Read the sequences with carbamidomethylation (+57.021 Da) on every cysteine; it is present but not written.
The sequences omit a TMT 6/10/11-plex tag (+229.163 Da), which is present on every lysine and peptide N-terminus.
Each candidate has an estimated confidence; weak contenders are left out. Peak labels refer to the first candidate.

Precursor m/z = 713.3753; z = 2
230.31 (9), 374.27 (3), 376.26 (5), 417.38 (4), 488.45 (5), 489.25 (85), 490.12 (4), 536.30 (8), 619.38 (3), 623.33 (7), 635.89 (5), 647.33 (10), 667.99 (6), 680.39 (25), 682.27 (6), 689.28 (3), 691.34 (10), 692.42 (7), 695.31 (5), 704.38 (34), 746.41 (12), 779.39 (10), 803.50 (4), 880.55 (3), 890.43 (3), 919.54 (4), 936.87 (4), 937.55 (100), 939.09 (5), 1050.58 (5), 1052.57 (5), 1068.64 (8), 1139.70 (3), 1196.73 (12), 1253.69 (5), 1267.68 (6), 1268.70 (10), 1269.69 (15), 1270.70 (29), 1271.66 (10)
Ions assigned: {"y_1 +K": 376.26, "y_2 +C": 536.30, "y_3 +S": 623.33, "y_4 +G": 680.39, "y_5 +V": 779.39, "y_6 +T": 880.55, "y_7 +G": 937.55, "y_8 +D": 1052.57, "y_9 +S": 1139.70, "b_2 +GS": 374.27, "b_3 +D": 489.25, "b_5 +GT": 647.33, "b_6 +V": 746.41, "b_7 +G": 803.50, "b_8 +S": 890.43, "b_9 +C": 1050.58, "y_7-H2O": 919.54, "a_5": 619.38, "prec-H2O(2+)": 704.38, "b_3 iso1": 490.12}
First choice: GSDGTVGSCK
Confidence: confident
Modifications: only the fixed ones | Theoretical neutral mass: 1424.7335 Da | Mass error: +1.8 ppm | Explained intensity: 67% | From protein: Pyruvate:ferredoxin oxidoreductase (PAPYR_7937, A0ABQ8UEB4) | Position in protein: 473-482 | Measured neutral mass: 1424.736 Da | Order not shown by the fragments: none

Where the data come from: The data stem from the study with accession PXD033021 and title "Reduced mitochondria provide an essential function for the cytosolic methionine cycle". The sample comes from Paratrimastix pyriformis. The sample: material: cells; tmt channels: differential centrifugation subcellular fractions (LOPIT). Peptides were produced with trypsin as the protease. MS2 spectra: CID, acquired on Orbitrap Fusion. Fragment m/z values are accurate only to about 0.5.